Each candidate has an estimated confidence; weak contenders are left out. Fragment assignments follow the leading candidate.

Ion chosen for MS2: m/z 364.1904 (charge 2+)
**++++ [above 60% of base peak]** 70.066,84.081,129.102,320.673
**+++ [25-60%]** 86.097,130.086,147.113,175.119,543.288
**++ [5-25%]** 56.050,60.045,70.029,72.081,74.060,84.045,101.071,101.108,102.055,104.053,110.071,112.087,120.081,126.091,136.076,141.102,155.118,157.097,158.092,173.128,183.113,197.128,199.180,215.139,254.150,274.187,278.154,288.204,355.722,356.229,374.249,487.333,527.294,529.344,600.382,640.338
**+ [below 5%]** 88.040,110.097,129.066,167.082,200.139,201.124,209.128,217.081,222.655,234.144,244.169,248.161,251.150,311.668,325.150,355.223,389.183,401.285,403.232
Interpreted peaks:
60.045  a1
70.066  immonium P
112.087  immonium R-17
157.097  a2
158.092  y1-17
167.082  b2-18
175.119  y1
311.668  y6-18(2+)
320.673  y6(2+)
543.288  y5
640.338  y6
Match: SPSSPPR
Conf.: 80%

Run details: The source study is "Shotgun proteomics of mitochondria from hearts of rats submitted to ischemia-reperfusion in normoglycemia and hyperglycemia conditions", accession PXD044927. Organism(s): Rattus norvegicus. Sample conditions: material: cardiac mitochondria; treatment: ex vivo ischemia-reperfusion; medium: hyperglycemic Krebs-Henseleit buffer. The digest was prepared with trypsin. MS/MS acquired on Q Exactive HF.